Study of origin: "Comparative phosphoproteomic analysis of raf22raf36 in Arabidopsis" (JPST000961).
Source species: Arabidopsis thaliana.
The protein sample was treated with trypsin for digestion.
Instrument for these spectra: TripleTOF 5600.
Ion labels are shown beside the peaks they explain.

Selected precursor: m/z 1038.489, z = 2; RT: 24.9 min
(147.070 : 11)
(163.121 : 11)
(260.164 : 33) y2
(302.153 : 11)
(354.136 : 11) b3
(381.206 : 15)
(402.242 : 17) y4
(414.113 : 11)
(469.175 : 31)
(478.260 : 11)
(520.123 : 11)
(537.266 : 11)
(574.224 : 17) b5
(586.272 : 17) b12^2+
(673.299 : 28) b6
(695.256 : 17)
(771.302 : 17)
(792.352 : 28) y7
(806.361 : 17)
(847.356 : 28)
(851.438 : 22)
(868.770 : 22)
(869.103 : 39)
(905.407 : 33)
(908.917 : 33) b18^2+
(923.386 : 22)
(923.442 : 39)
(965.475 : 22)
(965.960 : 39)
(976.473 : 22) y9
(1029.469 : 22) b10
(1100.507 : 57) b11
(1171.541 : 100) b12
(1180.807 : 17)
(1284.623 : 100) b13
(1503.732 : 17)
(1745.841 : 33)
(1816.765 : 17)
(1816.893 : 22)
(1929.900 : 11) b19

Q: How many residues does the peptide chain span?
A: A total of 20 residues.

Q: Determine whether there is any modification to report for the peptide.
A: Modified: yes (carbamidomethylation on C14).

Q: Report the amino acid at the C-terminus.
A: Q, that is, glutamine.

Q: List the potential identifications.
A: DTHGYVGADLAALC[Carbamidomethyl]TEAALQ 99%

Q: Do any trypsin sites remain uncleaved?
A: Count: 0.

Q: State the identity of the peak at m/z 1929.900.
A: Peak at m/z 1929.900, assigned b19: the first 19 residues (DTHGYVGADLAALCTEAAL), charge 1+.

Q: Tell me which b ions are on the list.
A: b3, b5, b6, b10, b11, b12, b13, b18 and b19.